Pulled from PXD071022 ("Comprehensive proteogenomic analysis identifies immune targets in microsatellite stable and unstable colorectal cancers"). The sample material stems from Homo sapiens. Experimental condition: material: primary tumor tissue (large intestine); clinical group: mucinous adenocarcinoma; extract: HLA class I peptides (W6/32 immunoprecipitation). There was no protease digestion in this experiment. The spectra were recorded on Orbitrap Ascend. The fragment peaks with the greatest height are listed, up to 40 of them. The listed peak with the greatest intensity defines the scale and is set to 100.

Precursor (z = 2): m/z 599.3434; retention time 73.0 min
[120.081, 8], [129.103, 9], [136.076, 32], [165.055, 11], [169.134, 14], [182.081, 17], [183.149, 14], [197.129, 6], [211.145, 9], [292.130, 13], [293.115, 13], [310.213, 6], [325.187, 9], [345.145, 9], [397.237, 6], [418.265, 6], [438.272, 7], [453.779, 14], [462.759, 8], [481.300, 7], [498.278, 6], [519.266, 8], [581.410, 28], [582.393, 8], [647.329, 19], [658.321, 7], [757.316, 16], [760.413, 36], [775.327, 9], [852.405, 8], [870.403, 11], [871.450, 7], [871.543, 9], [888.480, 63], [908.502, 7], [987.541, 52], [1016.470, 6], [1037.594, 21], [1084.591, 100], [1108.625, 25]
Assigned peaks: y3 +MAA 292.13; y5 +RA 519.27; y6 +Q 647.33; y7 +L 760.41; y8 +Q 888.48; y9 +V 987.54; y10 +P 1084.59; b2 +LP 211.15; b3 +V 310.21; b4 +Q 438.27; b7++ +LQR 418.27; b8++ +A 453.78; b9 +M 1037.59; b10 +A 1108.63; y8-NH3 871.45; a2 183.15; int PV-CO 169.13; int PV 197.13; int PVQ 325.19
Candidates:
- LPVQLQRAMAA (prob. 0.99)
Elemental formula: C52H92N16O14S | Precursor error: +1.9 ppm | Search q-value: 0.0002 | Protein: Stomatin (STOM, P27105) | Position in protein: 199-209 | Stretches of unproven order: none